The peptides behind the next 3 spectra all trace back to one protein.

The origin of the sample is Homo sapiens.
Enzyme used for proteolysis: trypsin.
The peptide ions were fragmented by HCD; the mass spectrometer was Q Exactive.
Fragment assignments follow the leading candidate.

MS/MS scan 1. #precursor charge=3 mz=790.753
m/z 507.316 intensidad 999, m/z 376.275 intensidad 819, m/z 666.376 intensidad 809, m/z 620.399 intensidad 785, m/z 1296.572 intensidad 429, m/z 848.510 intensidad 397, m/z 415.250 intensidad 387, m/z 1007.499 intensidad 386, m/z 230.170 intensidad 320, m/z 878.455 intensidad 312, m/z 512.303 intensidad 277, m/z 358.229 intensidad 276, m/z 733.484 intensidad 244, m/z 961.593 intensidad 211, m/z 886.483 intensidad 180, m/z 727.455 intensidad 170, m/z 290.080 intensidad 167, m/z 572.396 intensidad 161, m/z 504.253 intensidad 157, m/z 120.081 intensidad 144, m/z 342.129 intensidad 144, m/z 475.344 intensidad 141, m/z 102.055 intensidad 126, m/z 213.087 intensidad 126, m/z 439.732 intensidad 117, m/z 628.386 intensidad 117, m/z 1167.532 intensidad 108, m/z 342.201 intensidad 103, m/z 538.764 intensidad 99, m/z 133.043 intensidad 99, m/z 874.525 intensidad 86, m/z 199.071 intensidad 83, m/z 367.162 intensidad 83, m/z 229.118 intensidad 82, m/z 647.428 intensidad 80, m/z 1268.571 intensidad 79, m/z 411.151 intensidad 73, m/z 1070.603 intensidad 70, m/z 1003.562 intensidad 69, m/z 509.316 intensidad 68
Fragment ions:
376.275: y1 +K[TMT6plex]
507.316: y2 +M
620.399: y3 +I
733.484: y4 +I
848.510: y5 +D
961.593: y6 +L
358.229: b1 +[TMT6plex]-Q
415.250: b2 +G
512.303: b3 +P
666.376: b5 +PG
878.455: b7 +PD
1007.499: b8 +E
1167.532: b9 +C[Carbamidomethyl]
1296.572: b10 +E
1268.571: a10
213.087: PD internal
229.118: LD internal
290.080: EC[Carbamidomethyl] internal
342.129: PDE internal
342.201: ILD internal
367.162: PGPD internal
102.055: immonium E
133.043: immonium C(cam)
230.170: whole tag
Assignment: [TMT6plex]-QGPPGPDEC[Carbamidomethyl]EILDIIMK[TMT6plex] (confidence 99%)

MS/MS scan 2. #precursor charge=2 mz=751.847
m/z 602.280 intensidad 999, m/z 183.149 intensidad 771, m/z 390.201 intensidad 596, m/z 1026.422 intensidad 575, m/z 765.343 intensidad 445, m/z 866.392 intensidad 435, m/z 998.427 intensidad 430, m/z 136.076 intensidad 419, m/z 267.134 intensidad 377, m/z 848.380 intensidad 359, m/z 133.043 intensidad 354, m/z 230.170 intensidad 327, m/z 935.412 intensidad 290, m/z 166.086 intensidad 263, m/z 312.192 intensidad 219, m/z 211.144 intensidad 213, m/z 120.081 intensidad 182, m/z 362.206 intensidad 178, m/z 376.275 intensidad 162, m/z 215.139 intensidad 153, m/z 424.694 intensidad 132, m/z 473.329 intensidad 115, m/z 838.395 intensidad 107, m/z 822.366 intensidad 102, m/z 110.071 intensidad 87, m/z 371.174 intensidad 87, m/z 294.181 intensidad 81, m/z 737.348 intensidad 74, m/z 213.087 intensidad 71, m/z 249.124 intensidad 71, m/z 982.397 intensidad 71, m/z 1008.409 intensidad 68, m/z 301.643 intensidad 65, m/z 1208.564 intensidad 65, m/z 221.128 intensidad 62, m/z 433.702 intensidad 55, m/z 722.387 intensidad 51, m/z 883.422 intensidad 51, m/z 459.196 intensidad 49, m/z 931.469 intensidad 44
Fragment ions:
166.086: y1 +F
267.134: y2 +T
390.201: b1 +[TMT6plex]-C[Carbamidomethyl]
602.280: b3 +PD
765.343: b4 +Y
866.392: b5 +T
1026.422: b6 +C[Carbamidomethyl]
249.124: y2-18
998.427: y8-18
848.380: b5-18
1008.409: b6-18
362.206: a1
737.348: a4
838.395: a5
183.149: PI-28 internal
211.144: PI internal
213.087: PD internal
215.139: IT internal
294.181: PIT-18 internal
312.192: PIT internal
371.174: C[Carbamidomethyl]PI internal
120.081: immonium F
133.043: immonium C(cam)
136.076: immonium Y
230.170: whole tag
Assignment: [TMT6plex]-C[Carbamidomethyl]PDYTC[Carbamidomethyl]PITF (confidence 99%)

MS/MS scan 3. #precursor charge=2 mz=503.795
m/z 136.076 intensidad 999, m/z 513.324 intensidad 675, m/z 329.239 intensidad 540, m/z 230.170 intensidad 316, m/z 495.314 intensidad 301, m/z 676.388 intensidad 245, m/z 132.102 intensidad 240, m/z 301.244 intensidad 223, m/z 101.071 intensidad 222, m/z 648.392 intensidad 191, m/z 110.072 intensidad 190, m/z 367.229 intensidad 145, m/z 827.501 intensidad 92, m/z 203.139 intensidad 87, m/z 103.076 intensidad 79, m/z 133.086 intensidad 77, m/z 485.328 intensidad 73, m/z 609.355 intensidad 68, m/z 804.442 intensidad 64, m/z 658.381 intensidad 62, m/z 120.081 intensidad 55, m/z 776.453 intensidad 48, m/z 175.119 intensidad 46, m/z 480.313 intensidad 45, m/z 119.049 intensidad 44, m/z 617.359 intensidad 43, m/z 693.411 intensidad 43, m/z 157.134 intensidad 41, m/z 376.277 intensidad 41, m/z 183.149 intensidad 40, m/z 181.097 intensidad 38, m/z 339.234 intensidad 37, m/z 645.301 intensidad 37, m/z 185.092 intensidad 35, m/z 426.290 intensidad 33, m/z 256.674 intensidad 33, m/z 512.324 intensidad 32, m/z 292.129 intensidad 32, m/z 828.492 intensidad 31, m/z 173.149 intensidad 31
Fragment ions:
132.102: y1 +L
203.139: y2 +A
329.239: b1 +[TMT6plex]-V
426.290: b2 +P
513.324: b3 +S
676.388: b4 +Y
804.442: b5 +Q
495.314: b3-18
658.381: b4-18
301.244: a1
485.328: a3
648.392: a4
776.453: a5
185.092: PS internal
292.129: YQ internal
101.071: immonium Q
136.076: immonium Y
230.170: whole tag
Assignment: [TMT6plex]-VPSYQAL (confidence 99%)

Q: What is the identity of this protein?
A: Collagen alpha-1(VI) chain (COL6A1, P12109).

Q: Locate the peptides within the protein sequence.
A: QGPPGPDECEILDIIMK (586-602), CPDYTCPITF (815-824), VPSYQAL (1006-1012).

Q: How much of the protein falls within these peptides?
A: 34 of 1028 residues covered (3%).